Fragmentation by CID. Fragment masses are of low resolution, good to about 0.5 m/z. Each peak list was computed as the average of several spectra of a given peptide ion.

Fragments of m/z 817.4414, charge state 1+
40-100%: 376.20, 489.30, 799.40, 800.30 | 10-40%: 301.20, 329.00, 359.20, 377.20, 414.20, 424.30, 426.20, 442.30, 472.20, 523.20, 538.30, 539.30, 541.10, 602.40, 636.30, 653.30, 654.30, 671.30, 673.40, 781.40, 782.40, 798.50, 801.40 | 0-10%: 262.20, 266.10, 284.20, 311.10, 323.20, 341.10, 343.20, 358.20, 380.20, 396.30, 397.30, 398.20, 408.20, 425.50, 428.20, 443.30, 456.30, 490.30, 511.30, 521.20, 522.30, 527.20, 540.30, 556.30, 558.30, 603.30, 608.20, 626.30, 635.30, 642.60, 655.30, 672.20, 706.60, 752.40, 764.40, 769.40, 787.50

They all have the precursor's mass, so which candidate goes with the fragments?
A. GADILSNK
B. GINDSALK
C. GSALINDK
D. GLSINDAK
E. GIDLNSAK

Option: C; peptide: GSALINDK.

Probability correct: 99%
Fragment ions: 301.20 a4 | 359.20 y3-NH3 | 376.20 y3 | 377.20 y3 13C | 414.20 a5 | 424.30 b5-H2O | 442.30 b5 | 443.30 b5 13C | 489.30 y4 | 490.30 y4 13C | 538.30 b6-H2O | 602.40 y5 | 603.30 y5 13C | 653.30 b7-H2O | 671.30 b7 | 672.20 b7 13C | 673.40 y6 | 799.40 precursor-H2O